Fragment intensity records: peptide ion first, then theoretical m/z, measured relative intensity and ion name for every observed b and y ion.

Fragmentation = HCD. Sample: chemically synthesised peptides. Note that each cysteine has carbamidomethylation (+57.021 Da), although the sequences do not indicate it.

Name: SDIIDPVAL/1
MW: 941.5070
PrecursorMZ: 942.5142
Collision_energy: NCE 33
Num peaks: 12
132.102 2 y1
203.066 14 b2
203.139 14 y2
302.207 8 y3
316.150 100 b3
399.260 95 y4
429.234 16 b4
514.287 10 y5
544.261 17 b5
641.314 6 b6
740.383 11 b7
811.420 7 b8

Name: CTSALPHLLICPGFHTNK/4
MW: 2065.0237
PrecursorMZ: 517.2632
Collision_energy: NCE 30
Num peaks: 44
131.081 8 y2²⁺
147.113 11 y1
235.122 26 y6³⁺
250.135 10 y4²⁺
261.156 9 y2
262.086 25 b2
323.669 3 y5²⁺
349.118 2 b3
362.203 15 y3
384.179 18 b7²⁺
400.706 40 y7²⁺
420.155 6 b4
440.721 12 b8²⁺
479.587 11 y12³⁺
480.721 26 y8²⁺
497.263 18 b9²⁺
499.262 27 y4
511.938 34 y13³⁺
533.239 6 b5
537.263 7 y9²⁺
549.633 6 y14³⁺
553.805 10 b10²⁺
573.312 8 y15³⁺
593.805 8 y10²⁺
602.322 21 y16³⁺
630.292 5 b6
633.820 2 b11²⁺
636.005 2 y17³⁺
646.331 9 y5
650.348 12 y11²⁺
703.352 20 y6
718.877 12 y12²⁺
767.403 33 y13²⁺
784.392 3 b14²⁺
800.405 100 y7
823.945 7 y14²⁺
859.464 2 y15²⁺
880.435 2 b8
960.436 24 y8
993.519 5 b9
1073.520 9 y9
1106.603 2 b10
1186.604 7 y10
1299.688 6 y11

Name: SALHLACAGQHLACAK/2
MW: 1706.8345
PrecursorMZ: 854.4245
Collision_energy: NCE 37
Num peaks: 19
159.076 14 b2
218.150 16 y2
378.181 36 y3
409.219 100 b4
449.218 49 y4
522.303 39 b5
562.302 29 y5
573.777 29 b11²⁺
593.341 23 b6
630.319 12 b12²⁺
699.361 24 y6
718.848 14 y13²⁺
884.441 16 y8
955.478 8 y9
1009.488 22 b10
1115.508 22 y10
1146.547 9 b11
1186.546 47 y11
1299.630 44 y12

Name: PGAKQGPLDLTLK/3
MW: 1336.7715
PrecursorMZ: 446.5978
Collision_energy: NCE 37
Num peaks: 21
147.113 100 y1
155.081 59 b2
226.119 34 b3
260.197 51 y2
270.150 4 b6²⁺
354.214 21 b4
361.245 34 y3
400.250 14 y7²⁺
432.732 43 b9²⁺
474.329 43 y4
482.272 11 b5
539.294 25 b6
589.356 44 y5
620.867 5 y12²⁺
702.440 27 y6
749.430 12 b8
799.492 24 y7
856.514 51 y8
864.457 23 b9
977.541 4 b10
984.572 6 y9

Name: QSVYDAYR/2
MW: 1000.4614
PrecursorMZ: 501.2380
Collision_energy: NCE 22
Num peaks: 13
175.119 9 y1
216.098 14 b2
315.166 10 b3
338.182 21 y2
344.158 26 y5²⁺
393.693 12 y6²⁺
409.219 45 y3
478.230 1 b4
524.246 89 y4
593.257 1 b5
687.310 100 y5
786.378 34 y6
873.410 13 y7

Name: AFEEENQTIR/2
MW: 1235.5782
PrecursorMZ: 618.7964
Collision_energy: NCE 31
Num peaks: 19
175.119 25 y1
219.113 82 b2
288.203 13 y2
316.180 1 y5²⁺
348.155 11 b3
380.701 1 y6²⁺
389.251 25 y3
445.222 1 y7²⁺
477.198 4 b4
509.744 1 y8²⁺
517.309 15 y4
583.278 3 y9²⁺
606.241 1 b5
631.352 43 y5
760.395 51 y6
848.342 1 b7
889.437 83 y7
1018.480 100 y8
1165.548 2 y9

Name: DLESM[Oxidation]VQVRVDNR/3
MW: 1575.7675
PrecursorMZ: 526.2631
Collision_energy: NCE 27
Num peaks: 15
175.119 1 y1
229.118 22 b2
289.162 14 y2
330.183 2 y5²⁺
358.161 4 b3
379.717 2 y6²⁺
443.746 8 y7²⁺
493.281 8 y8²⁺
503.257 1 y4
566.798 8 y9²⁺
592.228 1 b5
610.314 62 y10²⁺
674.836 100 y11²⁺
731.378 1 y12²⁺
819.355 1 b7

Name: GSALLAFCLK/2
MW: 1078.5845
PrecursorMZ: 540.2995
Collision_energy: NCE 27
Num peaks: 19
145.061 4 b2
147.113 5 y1
216.098 24 b3
260.197 4 y2
329.182 22 b4
376.212 2 y6²⁺
420.228 9 y3
432.754 3 y7²⁺
442.266 8 b5
468.273 2 y8²⁺
511.789 1 y9²⁺
513.303 3 b6
567.296 28 y4
638.333 87 y5
751.417 100 y6
820.402 2 b8
864.501 25 y7
933.486 2 b9
935.538 7 y8

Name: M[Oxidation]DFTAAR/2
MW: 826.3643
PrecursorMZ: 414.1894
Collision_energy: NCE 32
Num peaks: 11
175.119 29 y1
209.624 1 y4²⁺
246.156 15 y2
263.070 23 b2
283.158 1 y5²⁺
317.193 48 y3
410.138 9 b3
418.241 100 y4
511.186 1 b4
565.309 58 y5
680.336 33 y6

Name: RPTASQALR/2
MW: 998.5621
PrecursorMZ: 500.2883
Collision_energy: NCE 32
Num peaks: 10
175.119 96 y1
321.172 7 b6²⁺
356.690 13 b7²⁺
422.238 24 y8²⁺
641.337 19 b6
645.368 5 y6
712.374 48 b7
746.416 16 y7
825.458 49 b8
843.468 100 y8

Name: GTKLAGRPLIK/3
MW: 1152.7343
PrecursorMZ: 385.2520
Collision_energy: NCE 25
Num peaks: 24
147.113 40 y1
159.076 15 b2
235.670 2 y4²⁺
260.197 5 y2
287.171 4 b3
342.232 6 y6²⁺
342.711 9 b7²⁺
377.750 44 y7²⁺
391.238 4 b8²⁺
400.255 12 b4
434.292 100 y8²⁺
447.780 46 b9²⁺
470.334 7 y4
471.293 4 b5
498.340 77 y9²⁺
504.322 36 b10²⁺
528.314 1 b6
548.864 2 y10²⁺
683.456 7 y6
684.415 1 b7
754.493 18 y7
781.468 1 b8
867.577 8 y8
894.552 9 b9

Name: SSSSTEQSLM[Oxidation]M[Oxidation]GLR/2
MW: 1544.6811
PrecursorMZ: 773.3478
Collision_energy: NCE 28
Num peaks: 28
175.071 15 b2
175.119 24 y1
262.103 6 b3
288.203 6 y2
345.224 24 y3
349.135 4 b4
420.209 1 y7²⁺
450.183 6 b5
484.239 6 y8²⁺
492.260 29 y4
548.760 4 y9²⁺
579.226 10 b6
599.284 12 y10²⁺
639.295 50 y5
642.800 11 y11²⁺
686.316 15 y12²⁺
707.284 11 b7
729.832 3 y13²⁺
752.379 39 y6
794.316 7 b8
839.411 100 y7
907.400 3 b9
967.470 81 y8
1054.436 3 b10
1096.513 51 y9
1197.560 26 y10
1284.592 9 y11
1371.624 6 y12